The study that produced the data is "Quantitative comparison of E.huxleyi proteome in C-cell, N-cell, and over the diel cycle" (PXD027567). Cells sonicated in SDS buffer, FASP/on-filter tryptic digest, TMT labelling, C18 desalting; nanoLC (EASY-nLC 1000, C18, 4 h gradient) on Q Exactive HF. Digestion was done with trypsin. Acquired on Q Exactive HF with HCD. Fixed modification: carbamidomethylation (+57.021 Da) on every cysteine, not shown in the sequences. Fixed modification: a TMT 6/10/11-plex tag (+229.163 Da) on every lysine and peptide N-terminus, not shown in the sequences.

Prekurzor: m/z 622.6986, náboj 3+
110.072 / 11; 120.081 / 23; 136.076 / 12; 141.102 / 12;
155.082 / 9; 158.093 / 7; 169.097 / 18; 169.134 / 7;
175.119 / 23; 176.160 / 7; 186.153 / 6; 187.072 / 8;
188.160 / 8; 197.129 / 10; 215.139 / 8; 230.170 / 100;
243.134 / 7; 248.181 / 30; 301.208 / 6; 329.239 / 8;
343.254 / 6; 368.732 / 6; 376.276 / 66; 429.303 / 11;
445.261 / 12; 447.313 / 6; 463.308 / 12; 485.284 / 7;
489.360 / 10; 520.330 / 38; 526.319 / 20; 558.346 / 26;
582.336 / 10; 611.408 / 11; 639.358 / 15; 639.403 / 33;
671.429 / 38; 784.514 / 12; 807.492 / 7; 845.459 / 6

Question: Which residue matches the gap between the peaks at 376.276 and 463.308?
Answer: Subtraction gives 87.032, which matches the residue mass of serine (S) (87.032).

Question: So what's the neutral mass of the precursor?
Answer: Computed: 1865.074 Da. Method: (m/z − 1.00728) × 3.

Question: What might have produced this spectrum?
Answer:
  NTLLIM(+15.99)TSNIGSK: 0.99

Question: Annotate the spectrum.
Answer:
- 376.28: y1
- 463.31: y2
- 520.33: y3
- 445.26: b2
- 558.35: b3
- 671.43: b4
- 784.51: b5
- 230.17: tag ion

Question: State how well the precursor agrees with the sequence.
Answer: The calculated m/z is 622.6972, so the error is +2.2 ppm.

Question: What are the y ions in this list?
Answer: y1, y2 and y3.